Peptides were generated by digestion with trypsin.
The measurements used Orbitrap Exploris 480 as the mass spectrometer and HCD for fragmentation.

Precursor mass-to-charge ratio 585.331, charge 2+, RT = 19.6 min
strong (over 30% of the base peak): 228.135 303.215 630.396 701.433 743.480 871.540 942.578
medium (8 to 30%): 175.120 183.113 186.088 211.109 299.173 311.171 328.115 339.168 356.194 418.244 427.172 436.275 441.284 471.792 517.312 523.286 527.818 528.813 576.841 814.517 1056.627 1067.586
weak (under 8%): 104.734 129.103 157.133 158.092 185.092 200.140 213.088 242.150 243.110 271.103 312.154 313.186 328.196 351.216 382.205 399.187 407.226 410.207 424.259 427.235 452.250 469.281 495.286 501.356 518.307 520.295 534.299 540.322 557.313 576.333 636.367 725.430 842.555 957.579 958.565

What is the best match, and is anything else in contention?
DPDVIEVVKR
Certainty: 99%
Other candidates: none

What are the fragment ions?
158.09 [y1-NH3] | 175.12 [y1] | 185.09 [a2] | 213.09 [b2] | 303.22 [y2] | 312.15 [int. PDV] | 328.12 [b3] | 501.36 [y4] | 527.82 [y9++] | 630.40 [y5] | 743.48 [y6] | 842.56 [y7] | 957.58 [y8]

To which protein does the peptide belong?
Methyl-coenzyme M reductase subunit gamma (mcrG, Q6LWZ6, Methanococcus maripaludis), residues 231 to 240.